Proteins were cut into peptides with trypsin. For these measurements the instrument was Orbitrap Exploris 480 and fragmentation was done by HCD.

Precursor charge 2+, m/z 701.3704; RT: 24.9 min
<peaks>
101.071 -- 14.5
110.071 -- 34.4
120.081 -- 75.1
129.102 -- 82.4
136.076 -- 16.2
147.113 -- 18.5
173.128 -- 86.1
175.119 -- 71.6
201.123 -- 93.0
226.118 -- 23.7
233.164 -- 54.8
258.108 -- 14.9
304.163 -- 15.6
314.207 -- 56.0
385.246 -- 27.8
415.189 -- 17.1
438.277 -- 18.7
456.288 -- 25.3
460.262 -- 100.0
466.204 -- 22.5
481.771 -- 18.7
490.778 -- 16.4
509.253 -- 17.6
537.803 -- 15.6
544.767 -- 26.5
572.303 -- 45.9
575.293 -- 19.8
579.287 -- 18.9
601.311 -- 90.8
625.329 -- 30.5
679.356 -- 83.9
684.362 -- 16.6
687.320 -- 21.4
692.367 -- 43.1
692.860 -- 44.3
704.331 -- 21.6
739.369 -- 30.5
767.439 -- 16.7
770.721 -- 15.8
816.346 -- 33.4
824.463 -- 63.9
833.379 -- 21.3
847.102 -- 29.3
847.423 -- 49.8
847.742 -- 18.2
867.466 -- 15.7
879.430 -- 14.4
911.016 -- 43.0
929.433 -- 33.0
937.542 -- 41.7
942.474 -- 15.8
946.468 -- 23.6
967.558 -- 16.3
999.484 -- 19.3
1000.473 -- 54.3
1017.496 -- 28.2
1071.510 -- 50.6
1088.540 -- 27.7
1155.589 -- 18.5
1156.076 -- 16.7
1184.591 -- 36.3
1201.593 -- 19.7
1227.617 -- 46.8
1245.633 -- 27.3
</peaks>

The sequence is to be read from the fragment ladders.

With a charge of 2+, the precursor at m/z 701.3704 amounts to 1400.726 Da as a neutral molecule.

In the y series, reading runs from the C-terminus and begins at water plus a proton (19.018):
y1 175.119: +156.101 = R
y2 304.163: +129.044 = E
y3 460.262: +156.099 = R
y4 575.293: +115.031 = D
y5 704.331: +129.038 = E
y6 833.379: +129.048 = E
y7 946.468: +113.089 = L/I
y8 1017.496: +71.028 = A
y9 1088.540: +71.044 = A
Intact peptide (MH+) less the final y ion: 313.19 = an open gap

The b ions, taken from the N-terminus, build up from a proton (1.007):
b2 201.123: +200.116 = a gap consistent with L/I + S, or T + V
b3 314.207: +113.084 = L/I
b4 385.246: +71.039 = A
b5 456.288: +71.042 = A
b? 942.474: +486.186 = an open gap
b? 1227.617: +285.143 = a gap consistent with E + R, or V + W
Taking water and the last b ion from MH+ leaves 156.11 = R

Result: <200.116>LAALEEDRER, incomplete where a mass is shown. L stands for leucine or isoleucine, which have the same mass.

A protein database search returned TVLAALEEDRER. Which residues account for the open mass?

TV weighs 200.116, for the gap of 200.116.
Total: 1400.726 Da calculated, 1400.726 Da from the precursor.

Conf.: 99%
Peak labels:
y3+ 460.262
b2+ 201.123
y10++ 601.311
a2+ 173.128
y1+ 175.119
b3+ 314.207
y8-NH3+ 1000.473
y9-NH3+ 1071.510
b11+ 1227.617
precursor-NH3++ 692.860
precursor-H2O++ 692.367
y10-NH3+ 1184.591
y6-NH3+ 816.346
y7-NH3+ 929.433
y8+ 1017.496
b4+ 385.246
y9+ 1088.540
y9++ 544.767
b5+ 456.288
y7+ 946.468
y5+ 704.331
y6+ 833.379
y4+ 575.293
y8-H2O+ 999.484
b5-H2O+ 438.277
y8++ 509.253
b9+ 942.474
y2+ 304.163